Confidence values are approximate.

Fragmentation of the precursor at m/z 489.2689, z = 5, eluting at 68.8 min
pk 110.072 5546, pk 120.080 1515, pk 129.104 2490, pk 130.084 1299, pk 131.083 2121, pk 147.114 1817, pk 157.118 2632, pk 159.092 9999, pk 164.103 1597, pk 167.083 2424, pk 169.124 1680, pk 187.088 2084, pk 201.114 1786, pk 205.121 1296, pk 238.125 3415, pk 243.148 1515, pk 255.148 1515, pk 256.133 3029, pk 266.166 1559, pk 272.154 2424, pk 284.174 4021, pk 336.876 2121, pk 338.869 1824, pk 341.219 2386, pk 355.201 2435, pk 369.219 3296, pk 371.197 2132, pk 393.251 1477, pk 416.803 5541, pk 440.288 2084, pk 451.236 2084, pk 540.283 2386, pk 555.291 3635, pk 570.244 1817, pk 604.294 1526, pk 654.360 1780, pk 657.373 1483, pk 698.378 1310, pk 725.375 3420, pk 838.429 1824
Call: VPSALWIIDTNKEHIAVAEAHK
Probability: 0.90
Calculated monoisotopic mass: 2441.3067 Da
Mass error: +0.6 ppm
Explained intensity: 37%
Protein: Small ribosomal subunit protein uS2 (rpsB, Q8NP01)
Organism: Corynebacterium glutamicum
Ions assigned: 110.072 (imm. H), 129.104 (y1-18), 130.084 (y1-17), 147.114 (y1), 159.092 (imm. W), 284.174 (y2), 355.201 (b4), 371.197 (internal AVAE), 451.236 (internal EHIA), 555.291 (y5), 654.360 (b6)

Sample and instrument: The sample under study is from Corynebacterium glutamicum ATCC 13032. Experimental condition: strain: ATCC 13032; genotype: wild type; material: cells; medium: glucose minimal medium; time: late exponential phase; treatment: regular iron; dose: 36 µM iron. Enzymatic digestion was performed using trypsin. Source instrument: TripleTOF 6600.